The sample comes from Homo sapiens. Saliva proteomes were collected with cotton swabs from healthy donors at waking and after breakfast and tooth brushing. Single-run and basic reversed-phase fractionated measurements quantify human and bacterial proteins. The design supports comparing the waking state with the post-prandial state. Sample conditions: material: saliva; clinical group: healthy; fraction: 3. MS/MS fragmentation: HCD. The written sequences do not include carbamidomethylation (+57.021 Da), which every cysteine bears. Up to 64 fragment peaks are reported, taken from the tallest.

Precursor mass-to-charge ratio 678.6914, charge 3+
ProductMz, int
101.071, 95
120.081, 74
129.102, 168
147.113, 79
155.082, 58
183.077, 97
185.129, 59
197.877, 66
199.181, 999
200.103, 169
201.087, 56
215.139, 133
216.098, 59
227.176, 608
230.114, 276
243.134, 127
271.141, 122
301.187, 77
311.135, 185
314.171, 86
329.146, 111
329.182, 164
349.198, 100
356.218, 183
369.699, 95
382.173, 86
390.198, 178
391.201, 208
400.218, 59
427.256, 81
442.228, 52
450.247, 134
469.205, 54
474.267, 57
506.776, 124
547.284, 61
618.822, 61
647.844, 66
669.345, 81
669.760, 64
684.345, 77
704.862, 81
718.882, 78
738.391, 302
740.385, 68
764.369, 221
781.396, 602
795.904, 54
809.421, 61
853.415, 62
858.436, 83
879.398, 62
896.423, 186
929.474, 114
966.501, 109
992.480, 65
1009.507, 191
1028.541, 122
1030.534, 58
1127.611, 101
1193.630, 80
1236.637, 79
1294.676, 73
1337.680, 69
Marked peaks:
y1 147.113
y4 547.284
y5 684.345
y6 781.396
y6^2 391.201
y7 896.423
y8 1009.507
y11 1236.637
y11^2 618.822
y12 1337.680
y12^2 669.345
y13^2 704.862
y14^2 740.385
b2 227.176
b3 356.218
b4 427.256
y1-H2O 129.102
y6-NH3 764.369
y7-NH3 879.398
y8-NH3 992.480
y15-NH3^2 795.904
a2 199.181
int(EA-H2O) 183.077
int(AQ) 200.103
int(EA) 201.087
int(LE-CO) 215.139
int(TGG) 216.098
int(ATG) 230.114
int(LE) 243.134
int(AQA) 271.141
int(EAQ-H2O) 311.135
int(LEA) 314.171
int(EAQ) 329.146
int(TGGI) 329.182
int(LEAQ) 442.228
imm. Q 101.071
Peptide matches:
  LLEAQAATGGIIDPHRN(deam)EK - very strong
Elemental formula: C87H144N26O30
Monoisotopic mass: 2033.0542 Da
Mass error: -0.9 ppm
Protein match: Desmoplakin (DSP, P15924)
Measured neutral mass: 2033.052 Da